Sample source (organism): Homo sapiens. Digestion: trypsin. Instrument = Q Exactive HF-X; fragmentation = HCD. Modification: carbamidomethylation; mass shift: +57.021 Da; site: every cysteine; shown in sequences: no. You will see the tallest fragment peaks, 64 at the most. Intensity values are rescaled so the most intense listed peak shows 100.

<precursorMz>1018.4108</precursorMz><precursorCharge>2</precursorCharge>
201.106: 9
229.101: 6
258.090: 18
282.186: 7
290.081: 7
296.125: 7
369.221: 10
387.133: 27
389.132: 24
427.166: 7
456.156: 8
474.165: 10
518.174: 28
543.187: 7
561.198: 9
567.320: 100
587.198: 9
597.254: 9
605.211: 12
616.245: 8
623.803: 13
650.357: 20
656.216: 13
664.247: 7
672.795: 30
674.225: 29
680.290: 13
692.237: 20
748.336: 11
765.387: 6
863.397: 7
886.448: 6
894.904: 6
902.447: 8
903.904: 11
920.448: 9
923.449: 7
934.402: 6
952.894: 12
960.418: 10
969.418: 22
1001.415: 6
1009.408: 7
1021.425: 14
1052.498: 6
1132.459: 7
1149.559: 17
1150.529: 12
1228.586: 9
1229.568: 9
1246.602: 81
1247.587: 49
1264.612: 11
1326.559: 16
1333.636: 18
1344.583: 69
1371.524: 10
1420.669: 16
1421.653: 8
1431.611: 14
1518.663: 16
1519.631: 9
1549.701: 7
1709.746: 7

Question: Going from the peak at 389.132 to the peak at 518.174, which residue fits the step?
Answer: They sit 129.042 apart, and that matches glutamate (E) (residue mass 129.043).

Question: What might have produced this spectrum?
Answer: MPCESSPPESADT[Phospho]PTSTR[Label:13C(6)]
Probability: 98%
Competing matches: n/a

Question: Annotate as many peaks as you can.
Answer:
* 567.320 = y5+
* 1246.602 = y12-H3PO4+
* 1344.583 = y12+
* 672.795 = y12++
* 674.225 = b6-H2O+
* 518.174 = b4+
* 387.133 = PCE internal
* 389.132 = b3+
* 969.418 = prec-H3PO4++
* 650.357 = y6-H3PO4+
* 692.237 = b6+
* 258.090 = PC internal
* 1333.636 = y13-H3PO4+
* 1149.559 = y11-H3PO4+
* 1326.559 = y12-H2O+
* 1518.663 = y14+
* 1420.669 = y14-H3PO4+
* 1431.611 = y13+
* 1021.425 = y9+
* 623.803 = y12-H3PO4++
* 952.894 = y17++
* 605.211 = b5+
* 748.336 = y6+
* 903.904 = y17-H3PO4++
* 474.165 = PCES internal
* 369.221 = y3+
* 1371.524 = b13-H3PO4+
* 597.254 = PPESAD internal
* 561.198 = PCESS internal
* 201.106 = a2+
* 587.198 = b5-H2O+
* 923.449 = y9-H3PO4+
* 1709.746 = y16-H3PO4+
* 1132.459 = y10-H2O+
* 1009.408 = prec-H2O++
* 664.247 = a6+
* 282.186 = y2+
* 290.081 = CE internal
* 1549.701 = y15-H3PO4+
* 765.387 = y7-H3PO4+
* 934.402 = y8+
* 1052.498 = y10-H3PO4+
* 229.101 = b2+

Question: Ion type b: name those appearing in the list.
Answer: b2, b3, b4, b5 and b6.

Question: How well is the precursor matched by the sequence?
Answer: That is an error of +3.1 ppm, since the calculated m/z is 1018.4076.